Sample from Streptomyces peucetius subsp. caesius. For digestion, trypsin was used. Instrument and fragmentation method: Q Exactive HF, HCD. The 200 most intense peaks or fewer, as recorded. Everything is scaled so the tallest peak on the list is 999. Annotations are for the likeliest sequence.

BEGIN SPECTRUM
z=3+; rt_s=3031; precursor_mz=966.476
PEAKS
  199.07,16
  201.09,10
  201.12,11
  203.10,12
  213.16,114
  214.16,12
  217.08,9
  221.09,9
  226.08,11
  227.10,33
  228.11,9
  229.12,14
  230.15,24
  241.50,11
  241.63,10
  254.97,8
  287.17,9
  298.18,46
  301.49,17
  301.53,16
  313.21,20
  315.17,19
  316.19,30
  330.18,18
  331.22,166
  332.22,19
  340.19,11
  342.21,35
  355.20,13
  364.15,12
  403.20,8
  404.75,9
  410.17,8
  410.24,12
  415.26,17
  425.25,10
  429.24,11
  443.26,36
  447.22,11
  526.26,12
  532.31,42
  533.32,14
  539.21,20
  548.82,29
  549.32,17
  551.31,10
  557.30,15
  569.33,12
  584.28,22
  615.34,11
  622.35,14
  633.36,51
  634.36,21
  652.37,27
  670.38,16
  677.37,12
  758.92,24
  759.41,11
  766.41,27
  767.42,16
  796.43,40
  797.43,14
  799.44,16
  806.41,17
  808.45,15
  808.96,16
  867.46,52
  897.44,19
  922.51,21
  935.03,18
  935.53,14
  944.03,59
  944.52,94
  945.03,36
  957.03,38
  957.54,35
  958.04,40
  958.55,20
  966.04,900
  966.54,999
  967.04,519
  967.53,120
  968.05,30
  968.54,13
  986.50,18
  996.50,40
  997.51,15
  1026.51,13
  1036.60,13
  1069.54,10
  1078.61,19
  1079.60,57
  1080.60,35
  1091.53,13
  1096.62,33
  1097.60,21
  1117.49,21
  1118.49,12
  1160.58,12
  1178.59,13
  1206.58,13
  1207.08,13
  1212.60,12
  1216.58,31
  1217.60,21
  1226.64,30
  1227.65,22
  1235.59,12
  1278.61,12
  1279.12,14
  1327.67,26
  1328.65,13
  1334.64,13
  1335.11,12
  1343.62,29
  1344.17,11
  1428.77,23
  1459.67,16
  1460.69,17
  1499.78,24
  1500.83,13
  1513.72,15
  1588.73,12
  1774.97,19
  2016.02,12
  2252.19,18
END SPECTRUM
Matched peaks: 213.16 (b2), 214.16 (b2 isotope), 287.17 (int. TKG), 315.17 (int. ADK), 340.19 (int. PEL), 364.15 (int. YEA), 429.24 (b4), 532.31 (y6), 533.32 (y6 isotope), 615.34 (y7-H2O), 633.36 (y7), 634.36 (y7 isotope), 796.43 (y8), 797.43 (y8 isotope), 867.46 (y9), 996.50 (y10), 997.51 (y10 isotope), 1178.59 (b12-H2O), 1206.58 (y23++), 1207.08 (y23++ isotope), 1216.58 (y12), 1278.61 (y25++), 1459.67 (y14), 1588.73 (y15)
Best hit: IVESGGPELADKLENEGYEAYTKGGVTA - 90%
Calculated monoisotopic mass: 2896.3978 Da | Bonds covered: 12 of 27 | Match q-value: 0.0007 | Observed mass: 2896.406 Da | Order not fixed by the main ion series: I1-V2, G6-L13, N15-E16, G17-Y18, K23-A28